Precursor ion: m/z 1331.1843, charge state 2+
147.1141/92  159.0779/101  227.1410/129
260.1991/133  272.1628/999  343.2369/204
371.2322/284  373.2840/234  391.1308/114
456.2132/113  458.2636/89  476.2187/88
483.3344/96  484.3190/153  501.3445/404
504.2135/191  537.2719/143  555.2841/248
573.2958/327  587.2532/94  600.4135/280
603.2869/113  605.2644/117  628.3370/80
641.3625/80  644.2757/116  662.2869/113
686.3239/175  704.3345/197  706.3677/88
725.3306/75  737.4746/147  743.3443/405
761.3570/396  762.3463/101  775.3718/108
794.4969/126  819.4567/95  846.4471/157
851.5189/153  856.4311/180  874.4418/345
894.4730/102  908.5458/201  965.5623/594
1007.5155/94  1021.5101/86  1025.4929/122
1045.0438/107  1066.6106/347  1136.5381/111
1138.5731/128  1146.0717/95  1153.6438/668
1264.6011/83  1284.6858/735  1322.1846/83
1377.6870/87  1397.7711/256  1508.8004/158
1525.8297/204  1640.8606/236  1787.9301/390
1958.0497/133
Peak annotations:
| m/z | ion |
|---|---|
| 147.1141 | y1 |
| 159.0779 | b2 |
| 260.1991 | y2 |
| 272.1628 | b3 |
| 343.2369 | a4 |
| 371.2322 | b4 |
| 373.2840 | y3 |
| 391.1308 | int SDMG |
| 458.2636 | b5 |
| 483.3344 | y4-H2O |
| 484.3190 | y4-NH3 |
| 501.3445 | y4 |
| 555.2841 | b6-H2O |
| 573.2958 | b6 |
| 600.4135 | y5 |
| 686.3239 | b7-H2O |
| 704.3345 | b7 |
| 737.4746 | y6 |
| 743.3443 | b8-H2O |
| 761.3570 | b8 |
| 794.4969 | y7 |
| 846.4471 | a9 |
| 851.5189 | y8 |
| 856.4311 | b9-H2O |
| 874.4418 | b9 |
| 894.4730 | y17 2+ |
| 908.5458 | y9 |
| 965.5623 | y10 |
| 1021.5101 | b10 |
| 1045.0438 | y20 2+ |
| 1066.6106 | y11 |
| 1136.5381 | b11 |
| 1146.0717 | y22 2+ |
| 1153.6438 | y12 |
| 1264.6011 | b12 |
| 1284.6858 | y13 |
| 1322.1846 | p-H2O 2+ |
| 1377.6870 | b13 |
| 1397.7711 | y14 |
| 1508.8004 | y15-NH3 |
| 1525.8297 | y15 |
| 1640.8606 | y16 |
| 1787.9301 | y17 |
| 1958.0497 | y19 |
Peptide candidates:
1) TGLVSDMGIFDQIMSTGGGGHVQLLK	99%
Modified residues: none
Elemental formula: C115H189N31O37S2
Calculated mass: 2660.3302 Da
Mass error: +9.0 ppm
Organism: Homo sapiens
Order not fixed by the main ion series: T1-G2

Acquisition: The sample comes from Homo sapiens. Protease: trypsin. Fragmentation mode: HCD.